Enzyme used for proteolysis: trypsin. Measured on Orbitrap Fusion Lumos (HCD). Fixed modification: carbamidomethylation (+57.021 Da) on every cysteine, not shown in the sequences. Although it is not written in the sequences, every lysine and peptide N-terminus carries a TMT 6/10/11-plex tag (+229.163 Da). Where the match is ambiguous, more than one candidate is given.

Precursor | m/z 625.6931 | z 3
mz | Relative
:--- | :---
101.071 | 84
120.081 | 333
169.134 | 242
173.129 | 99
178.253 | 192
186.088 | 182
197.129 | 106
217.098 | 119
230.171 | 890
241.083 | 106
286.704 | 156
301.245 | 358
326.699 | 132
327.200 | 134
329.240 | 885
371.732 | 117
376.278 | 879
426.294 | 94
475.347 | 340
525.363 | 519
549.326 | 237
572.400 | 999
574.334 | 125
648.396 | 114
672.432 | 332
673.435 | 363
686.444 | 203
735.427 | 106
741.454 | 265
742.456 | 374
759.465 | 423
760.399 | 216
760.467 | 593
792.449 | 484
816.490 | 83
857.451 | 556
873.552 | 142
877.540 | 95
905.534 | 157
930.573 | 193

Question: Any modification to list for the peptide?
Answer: Negative.

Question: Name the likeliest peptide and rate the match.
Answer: ATFVSGLLPGETGQIR
Match probability: 99%

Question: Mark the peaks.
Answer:
Q immonium 101.07
F immonium 120.08
cleaved tag 230.17
b3 549.33
y5 574.33
b4 648.40
b5 735.43
y7 760.40
b6 792.45
y8 857.45
a7 877.54
b7 905.53
Probable co-eluting peptide: VPVFSLGQENPVK, 3+, precursor 624.71. Ions: y1 376.28, b2 426.29, y2 475.35, b3 525.36, y3 572.40, b4 672.43, y4 686.44, b5 759.47